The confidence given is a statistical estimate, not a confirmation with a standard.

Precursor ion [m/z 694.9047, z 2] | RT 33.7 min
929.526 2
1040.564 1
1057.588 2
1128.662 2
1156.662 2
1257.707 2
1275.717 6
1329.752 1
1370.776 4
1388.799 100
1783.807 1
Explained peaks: 929.526 (b8+) | 1057.588 (b9+ +Q) | 1156.662 (b10+ +V) | 1257.707 (b11+ +T) | 1040.564 (b9-NH3+) | 1128.662 (a10+) | 1388.799 (prec+)
Suggested sequence: RPRPPPVEQVTL - 0.90
PTMs: none; Theoretical neutral mass: 1387.7936 Da; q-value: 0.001; From protein: Fas-activated serine/threonine kinase (FASTK, Q14296); Location: 128-139; Organism: Homo sapiens; Measured neutral mass: 1387.795 Da

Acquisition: The sample material stems from Homo sapiens. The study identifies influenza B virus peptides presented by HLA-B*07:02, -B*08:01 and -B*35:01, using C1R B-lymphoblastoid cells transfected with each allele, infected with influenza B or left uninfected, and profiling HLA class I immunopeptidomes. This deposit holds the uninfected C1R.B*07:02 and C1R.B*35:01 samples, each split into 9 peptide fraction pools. Measurement was carried out with no protease digestion. Data were collected on Q Exactive.